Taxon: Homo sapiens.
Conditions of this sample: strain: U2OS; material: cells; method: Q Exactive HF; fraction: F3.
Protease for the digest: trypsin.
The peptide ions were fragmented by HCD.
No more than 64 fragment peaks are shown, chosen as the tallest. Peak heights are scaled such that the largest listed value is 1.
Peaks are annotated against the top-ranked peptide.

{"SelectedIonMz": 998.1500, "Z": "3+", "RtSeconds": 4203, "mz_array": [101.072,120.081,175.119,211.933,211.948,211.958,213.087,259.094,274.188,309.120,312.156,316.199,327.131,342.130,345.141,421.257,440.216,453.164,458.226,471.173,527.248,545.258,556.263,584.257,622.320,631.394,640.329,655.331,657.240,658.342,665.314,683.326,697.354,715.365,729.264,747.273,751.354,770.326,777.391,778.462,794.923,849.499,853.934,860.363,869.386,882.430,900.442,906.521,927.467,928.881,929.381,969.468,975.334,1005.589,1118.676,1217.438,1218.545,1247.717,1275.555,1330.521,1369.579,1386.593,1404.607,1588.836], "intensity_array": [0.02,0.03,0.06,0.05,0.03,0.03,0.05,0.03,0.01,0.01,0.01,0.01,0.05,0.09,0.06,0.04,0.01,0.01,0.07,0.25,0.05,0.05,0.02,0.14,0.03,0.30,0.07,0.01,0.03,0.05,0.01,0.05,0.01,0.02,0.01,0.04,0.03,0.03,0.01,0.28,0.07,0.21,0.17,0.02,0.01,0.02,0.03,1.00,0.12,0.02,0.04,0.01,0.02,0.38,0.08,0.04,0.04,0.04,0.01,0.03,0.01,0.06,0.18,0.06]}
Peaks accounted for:
101.072 → imm. Q
120.081 → imm. F
175.119 → y1
213.087 → internal PD
259.094 → internal EE
274.188 → y2
316.199 → y5^2
327.131 → b3-18
342.130 → internal EPD
345.141 → b3
421.257 → y3
440.216 → b4-18
458.226 → b4
471.173 → internal EPDE
527.248 → b5-18
545.258 → b5
584.257 → internal PDEEL
631.394 → y5
640.329 → b6-18
658.342 → b6
683.326 → internal PDEELV
697.354 → b7-18
715.365 → b7
778.462 → y6
794.923 → y14^2
849.499 → y7
882.430 → b9-18
900.442 → b9
906.521 → y8
969.468 → b10-18
1005.589 → y9
1118.676 → y10
1218.545 → b12
1247.717 → y11
1275.555 → b13
1386.593 → b14-18
1404.607 → b14
1588.836 → y14
Sequence: ESQLSLGGQSC(+57.02)AGEPDEELVGAFPIFVR
Probability: 99%
Lower-ranked matches: n/a
PTMs: carbamidomethylation on C11
Elemental formula: C130H202N34O45S
Bond coverage: 19 of 27
Protein's organism: Homo sapiens
Observed mass: 2991.428 Da